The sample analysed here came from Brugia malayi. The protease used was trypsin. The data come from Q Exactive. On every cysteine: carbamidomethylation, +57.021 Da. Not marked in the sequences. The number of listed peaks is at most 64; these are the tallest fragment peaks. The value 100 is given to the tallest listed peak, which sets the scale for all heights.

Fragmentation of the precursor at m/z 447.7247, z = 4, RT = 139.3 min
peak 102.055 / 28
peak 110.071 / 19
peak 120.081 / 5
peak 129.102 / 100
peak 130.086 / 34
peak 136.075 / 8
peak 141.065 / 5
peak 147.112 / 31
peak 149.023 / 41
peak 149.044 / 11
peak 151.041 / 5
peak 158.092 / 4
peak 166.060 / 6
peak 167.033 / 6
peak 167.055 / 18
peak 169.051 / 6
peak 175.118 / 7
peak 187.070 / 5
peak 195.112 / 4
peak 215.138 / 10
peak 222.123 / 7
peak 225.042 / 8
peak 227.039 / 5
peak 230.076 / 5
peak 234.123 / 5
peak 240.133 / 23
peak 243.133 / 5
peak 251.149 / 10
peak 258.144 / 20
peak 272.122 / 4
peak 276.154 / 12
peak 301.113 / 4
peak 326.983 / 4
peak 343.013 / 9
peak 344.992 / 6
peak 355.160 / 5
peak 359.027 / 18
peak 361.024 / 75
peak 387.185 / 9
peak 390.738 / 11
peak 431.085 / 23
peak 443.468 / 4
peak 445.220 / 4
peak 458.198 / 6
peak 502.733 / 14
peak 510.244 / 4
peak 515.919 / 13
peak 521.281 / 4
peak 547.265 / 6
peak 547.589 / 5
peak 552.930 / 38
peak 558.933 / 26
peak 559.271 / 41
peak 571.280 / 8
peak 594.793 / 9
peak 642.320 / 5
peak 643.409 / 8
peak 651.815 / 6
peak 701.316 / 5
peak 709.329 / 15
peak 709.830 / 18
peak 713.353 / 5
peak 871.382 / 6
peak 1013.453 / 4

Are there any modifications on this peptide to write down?
No.

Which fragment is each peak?
129.102 (y1-H2O), 559.271 (y10^2+), 130.086 (y1-NH3), 147.112 (y1), 102.055 (imm(E)), 558.933 (y15^3+), 258.144 (y2-H2O), 709.830 (y13^2+ isotope), 709.329 (y13^2+), 502.733 (y9^2+), 515.919 (y14^3+), 276.154 (y2), 215.138 (a2), 594.793 (y11^2+), 387.185 (y3-H2O), 651.815 (y12^2+), 458.198 (int DRAD), 547.265 (y5), 243.133 (b2), 301.113 (int DNA), 443.468 (precursor-NH3^4+), 445.220 (y8^2+), 272.122 (int AAE)

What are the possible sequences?
IEKDNALDRADAAEEK, high